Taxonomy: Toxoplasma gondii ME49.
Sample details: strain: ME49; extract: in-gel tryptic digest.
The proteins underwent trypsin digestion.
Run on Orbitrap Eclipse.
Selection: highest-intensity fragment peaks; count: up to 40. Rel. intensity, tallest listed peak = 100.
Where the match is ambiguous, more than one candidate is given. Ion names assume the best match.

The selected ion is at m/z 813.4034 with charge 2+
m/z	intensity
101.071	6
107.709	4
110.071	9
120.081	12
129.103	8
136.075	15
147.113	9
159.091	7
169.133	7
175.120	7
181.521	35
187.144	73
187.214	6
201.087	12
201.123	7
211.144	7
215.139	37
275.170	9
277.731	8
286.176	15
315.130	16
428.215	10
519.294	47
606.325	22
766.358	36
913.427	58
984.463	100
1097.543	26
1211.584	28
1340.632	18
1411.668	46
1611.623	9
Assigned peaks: 147.113 [y1 +K]; 275.170 [y2 +Q]; 519.294 [y4 +PF]; 606.325 [y5 +S]; 766.358 [y6 +C[+57.0215]]; 913.427 [y7 +F]; 984.463 [y8 +A]; 1097.543 [y9 +I]; 1211.584 [y10 +N]; 1340.632 [y11 +E]; 1411.668 [y12 +A]; 215.139 [b2 +TI]; 286.176 [b3 +A]; 129.103 [y1-H2O]; 187.144 [a2]; 201.087 [AE internal]; 315.130 [AEN internal]; 428.215 [IAEN internal]; 101.071 [Imm-Q]; 120.081 [Imm-F]
Peptide call: TIAENIAFC[+57.0215]SPFQK, probability 99%
Chemical formula: C73H112N18O22S; Monoisotopic mass: 1624.7919 Da; Intensity explained: 83%; Bond coverage: 11 of 13; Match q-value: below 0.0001; Protein: Microneme protein, putative (TGME49_208730, S8GKM2); Precursor neutral mass: 1624.792 Da; Stretches of unproven order: T1-I2, P11-F12